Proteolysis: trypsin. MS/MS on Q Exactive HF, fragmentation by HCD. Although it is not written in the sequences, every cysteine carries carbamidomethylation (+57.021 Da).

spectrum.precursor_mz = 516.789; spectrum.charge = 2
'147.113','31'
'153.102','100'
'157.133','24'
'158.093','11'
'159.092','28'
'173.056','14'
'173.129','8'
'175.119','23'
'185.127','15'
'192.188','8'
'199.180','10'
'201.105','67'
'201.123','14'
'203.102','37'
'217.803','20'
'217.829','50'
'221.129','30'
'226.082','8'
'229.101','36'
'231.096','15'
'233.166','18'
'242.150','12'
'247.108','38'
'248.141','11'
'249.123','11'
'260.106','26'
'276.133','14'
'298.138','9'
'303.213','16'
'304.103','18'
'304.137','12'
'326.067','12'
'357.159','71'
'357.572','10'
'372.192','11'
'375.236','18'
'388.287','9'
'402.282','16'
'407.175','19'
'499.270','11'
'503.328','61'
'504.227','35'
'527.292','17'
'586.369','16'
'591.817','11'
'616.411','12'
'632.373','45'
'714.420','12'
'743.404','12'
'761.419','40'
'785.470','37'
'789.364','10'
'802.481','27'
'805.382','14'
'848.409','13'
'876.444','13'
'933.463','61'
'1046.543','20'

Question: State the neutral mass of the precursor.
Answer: 1031.563 Da, calculated as (m/z − 1.00728) × 2.

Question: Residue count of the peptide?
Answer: It contains 8 residues.

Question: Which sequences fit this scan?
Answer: TEWLDLKK, highly likely

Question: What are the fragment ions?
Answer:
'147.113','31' y1
'153.102','100' unknown
'157.133','24' unknown
'158.093','11' unknown
'159.092','28' immonium W
'173.056','14' unknown
'173.129','8' unknown
'175.119','23' unknown
'185.127','15' unknown
'192.188','8' unknown
'199.180','10' unknown
'201.105','67' unknown
'201.123','14' unknown
'203.102','37' a2
'217.803','20' unknown
'217.829','50' unknown
'221.129','30' unknown
'226.082','8' unknown
'229.101','36' unknown
'231.096','15' b2
'233.166','18' unknown
'242.150','12' unknown
'247.108','38' unknown
'248.141','11' unknown
'249.123','11' unknown
'260.106','26' unknown
'276.133','14' unknown
'298.138','9' unknown
'303.213','16' unknown
'304.103','18' unknown
'304.137','12' unknown
'326.067','12' unknown
'357.159','71' unknown
'357.572','10' unknown
'372.192','11' unknown
'375.236','18' unknown
'388.287','9' y3
'402.282','16' unknown
'407.175','19' unknown
'499.270','11' unknown
'503.328','61' y4
'504.227','35' unknown
'527.292','17' unknown
'586.369','16' unknown
'591.817','11' unknown
'616.411','12' y5
'632.373','45' unknown
'714.420','12' unknown
'743.404','12' unknown
'761.419','40' unknown
'785.470','37' y6-NH3
'789.364','10' unknown
'802.481','27' y6
'805.382','14' unknown
'848.409','13' unknown
'876.444','13' unknown
'933.463','61' unknown
'1046.543','20' unknown

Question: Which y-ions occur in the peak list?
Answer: y1, y3, y4, y5 and y6.

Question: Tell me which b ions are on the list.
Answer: b2.